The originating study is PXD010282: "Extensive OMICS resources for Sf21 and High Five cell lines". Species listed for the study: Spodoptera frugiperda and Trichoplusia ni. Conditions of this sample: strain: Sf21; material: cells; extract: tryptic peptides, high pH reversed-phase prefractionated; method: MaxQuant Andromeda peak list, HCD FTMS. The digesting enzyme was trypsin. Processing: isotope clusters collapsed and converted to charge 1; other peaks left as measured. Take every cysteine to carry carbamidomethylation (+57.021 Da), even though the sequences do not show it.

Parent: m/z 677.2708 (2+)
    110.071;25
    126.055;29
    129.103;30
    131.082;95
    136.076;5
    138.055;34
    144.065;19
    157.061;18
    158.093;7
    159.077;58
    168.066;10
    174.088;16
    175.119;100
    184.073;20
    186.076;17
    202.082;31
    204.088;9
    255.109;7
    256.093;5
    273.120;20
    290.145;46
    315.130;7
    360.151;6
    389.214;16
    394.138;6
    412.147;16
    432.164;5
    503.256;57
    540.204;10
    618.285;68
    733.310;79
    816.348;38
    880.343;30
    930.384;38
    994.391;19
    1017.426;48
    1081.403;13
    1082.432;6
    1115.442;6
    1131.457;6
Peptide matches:
#1 SANSNM[+15.9949]DDNVDR - 0.99
Modifications: oxidation on M6
Formula: C49H80N18O25S
Share of listed intensity explained: 72%
Source protein: SFRICE_019626 (SFRICE_019626, A0A2H1W1Y5)
Taxon: Spodoptera frugiperda
Measured neutral mass: 1352.527 Da
Peak annotations: {"175.119": "y1+", "131.082": "a2+", "733.310": "y6+", "618.285": "y5+", "159.077": "b2+", "503.256": "y4+", "1017.426": "y9-CH4SO+", "290.145": "y2+", "816.348": "y7-CH4SO+", "202.082": "int. NS", "880.343": "y7+", "184.073": "int. NS-H2O", "273.120": "b3+", "994.391": "y8+", "389.214": "y3+", "174.088": "int. NS-CO", "255.109": "b3-H2O+", "158.093": "y1-NH3+", "360.151": "b4+", "432.164": "y7-NH3++", "256.093": "b3-NH3+"}